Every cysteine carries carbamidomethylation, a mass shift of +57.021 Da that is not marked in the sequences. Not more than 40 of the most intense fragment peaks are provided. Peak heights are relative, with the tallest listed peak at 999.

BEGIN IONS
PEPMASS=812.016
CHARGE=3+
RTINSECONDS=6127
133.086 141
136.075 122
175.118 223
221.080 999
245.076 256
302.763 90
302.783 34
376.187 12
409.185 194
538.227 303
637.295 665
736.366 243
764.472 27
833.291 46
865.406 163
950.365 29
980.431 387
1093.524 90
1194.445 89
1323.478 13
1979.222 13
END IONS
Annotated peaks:
ion	m/z
y1	175.118
y3	409.185
y4	538.227
y5	637.295
y6	736.366
y7	865.406
y8	980.431
y9	1093.524
b8	950.365
b10	1194.445
b7-H2O	833.291
int(DE)	245.076
int(FLD)	376.187
imm. Y	136.075
Likeliest peptide: EGYEQDEVDEFLDEVVEAM[+31.9898]R
Certainty: probable
Could also be: -
Mods: dioxidation on M19
Matched intensity: 68%
Order not shown by the fragments: E1-V8, D9-E10, A18-M19

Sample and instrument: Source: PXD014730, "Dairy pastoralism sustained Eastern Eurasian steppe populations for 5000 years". Sample details: organism: Homo sapiens (ancient); material: dental calculus; extract: demineralized, SP3 protein extraction. Proteolysis was carried out with trypsin. Spectra were acquired on Q Exactive.